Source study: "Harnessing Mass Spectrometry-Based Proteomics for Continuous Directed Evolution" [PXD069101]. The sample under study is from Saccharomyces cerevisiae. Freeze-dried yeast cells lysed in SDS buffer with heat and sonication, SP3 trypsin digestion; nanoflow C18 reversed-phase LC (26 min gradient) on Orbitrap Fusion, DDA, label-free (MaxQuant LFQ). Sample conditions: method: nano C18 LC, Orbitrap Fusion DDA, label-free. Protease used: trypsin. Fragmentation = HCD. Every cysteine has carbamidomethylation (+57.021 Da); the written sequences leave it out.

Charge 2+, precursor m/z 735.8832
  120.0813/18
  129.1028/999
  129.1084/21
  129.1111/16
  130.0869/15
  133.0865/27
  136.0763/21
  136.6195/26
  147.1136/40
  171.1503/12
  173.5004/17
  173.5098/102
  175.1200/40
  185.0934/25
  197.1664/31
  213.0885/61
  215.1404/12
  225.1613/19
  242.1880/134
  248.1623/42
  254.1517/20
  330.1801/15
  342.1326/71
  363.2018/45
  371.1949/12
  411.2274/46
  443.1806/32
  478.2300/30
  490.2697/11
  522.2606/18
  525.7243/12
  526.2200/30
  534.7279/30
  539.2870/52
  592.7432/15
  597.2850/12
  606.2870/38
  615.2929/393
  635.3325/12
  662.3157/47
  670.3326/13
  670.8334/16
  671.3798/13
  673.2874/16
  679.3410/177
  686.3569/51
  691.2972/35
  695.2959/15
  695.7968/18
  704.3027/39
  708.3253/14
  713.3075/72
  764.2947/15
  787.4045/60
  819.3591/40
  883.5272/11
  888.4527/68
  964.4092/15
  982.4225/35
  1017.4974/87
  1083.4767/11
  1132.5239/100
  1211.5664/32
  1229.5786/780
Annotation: y1 147.1136, y2 248.1623, y3 411.2274, y4 539.2870, y5 686.3569, y6 787.4045, y7 888.4527, y8 1017.4974, y9 1132.5239, y10 1229.5786, y10++ 615.2929, y11++ 679.3410, b2 242.1880, y1-H2O 129.1028, y1-NH3 130.0869, y4-NH3 522.2606, y10-H2O 1211.5664, y10-H2O++ 606.2870, y11-H2O++ 670.3326, y11-NH3++ 670.8334, b2-NH3 225.1613, int PD-CO 185.0934, int PD 213.0885, int PDE 342.1326, int PDET 443.1806, int TTFQ 478.2300, int PDETTF 691.2972, imm. F 120.0813, imm. Y 136.0763
First choice: IKPDETTFQYTK
Reliability: confident, 99%
Share of listed intensity explained: 80%; Bonds covered: 11 of 11; Protein's organism: Saccharomyces cerevisiae; Measured neutral mass: 1469.752 Da; Residues whose order the peaks leave open: none